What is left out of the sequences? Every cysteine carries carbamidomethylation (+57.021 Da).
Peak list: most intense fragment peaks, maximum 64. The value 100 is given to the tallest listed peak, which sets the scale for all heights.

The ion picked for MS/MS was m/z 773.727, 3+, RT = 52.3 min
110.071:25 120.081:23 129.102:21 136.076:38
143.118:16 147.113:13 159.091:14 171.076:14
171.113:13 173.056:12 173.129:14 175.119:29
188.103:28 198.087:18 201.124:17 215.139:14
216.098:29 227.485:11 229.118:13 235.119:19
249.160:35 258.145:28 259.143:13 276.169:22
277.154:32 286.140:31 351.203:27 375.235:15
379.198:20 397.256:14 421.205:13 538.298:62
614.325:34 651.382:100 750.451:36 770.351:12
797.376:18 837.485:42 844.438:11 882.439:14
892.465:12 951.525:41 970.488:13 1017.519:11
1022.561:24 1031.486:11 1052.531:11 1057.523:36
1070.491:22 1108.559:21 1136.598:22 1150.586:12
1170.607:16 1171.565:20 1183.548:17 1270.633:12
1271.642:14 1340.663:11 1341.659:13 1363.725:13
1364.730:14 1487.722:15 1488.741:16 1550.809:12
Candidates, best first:
- NTVEIFKFEEEENSLLHLK: good
Formula: C105H163N25O34
Calculated monoisotopic mass: 2318.1794 Da
Explained intensity: 18%
Backbone bonds with an ion: 6 of 18
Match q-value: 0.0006
From protein: Serum paraoxonase/arylesterase 2 (PON2, Q58DS7)
Location: 138-156
Stretches of unproven order: N1-T2, V3-K7, E10-L16, H17-L18
Peak assignments:
110.071:25 [imm(H)] 120.081:23 [imm(F)] 129.102:21 [y(1)-18] 136.076:38 [?]
143.118:16 [?] 147.113:13 [y(1)] 159.091:14 [?] 171.076:14 [?]
171.113:13 [?] 173.056:12 [?] 173.129:14 [?] 175.119:29 [?]
188.103:28 [a(2)] 198.087:18 [b(2)-18] 201.124:17 [?] 215.139:14 [?]
216.098:29 [b(2)] 227.485:11 [?] 229.118:13 [?] 235.119:19 [?]
249.160:35 [?] 258.145:28 [?] 259.143:13 [?] 276.169:22 [?]
277.154:32 [?] 286.140:31 [?] 351.203:27 [?] 375.235:15 [?]
379.198:20 [?] 397.256:14 [y(3)] 421.205:13 [?] 538.298:62 [?]
614.325:34 [?] 651.382:100 [?] 750.451:36 [?] 770.351:12 [?]
797.376:18 [?] 837.485:42 [?] 844.438:11 [?] 882.439:14 [?]
892.465:12 [?] 951.525:41 [?] 970.488:13 [?] 1017.519:11 [?]
1022.561:24 [?] 1031.486:11 [?] 1052.531:11 [y(17)(2+)] 1057.523:36 [?]
1070.491:22 [?] 1108.559:21 [b(9)] 1136.598:22 [?] 1150.586:12 [?]
1170.607:16 [?] 1171.565:20 [?] 1183.548:17 [?] 1270.633:12 [?]
1271.642:14 [?] 1340.663:11 [y(11)] 1341.659:13 [y(11)+i] 1363.725:13 [?]
1364.730:14 [?] 1487.722:15 [y(12)] 1488.741:16 [?] 1550.809:12 [?]

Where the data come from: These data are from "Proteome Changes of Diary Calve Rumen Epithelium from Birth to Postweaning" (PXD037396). The sample originates from Bos taurus. Conditions of this sample: strain: Holstein; material: rumen epithelium. Protein cleavage by trypsin. The measurements used Q Exactive HF as the mass spectrometer and HCD for fragmentation.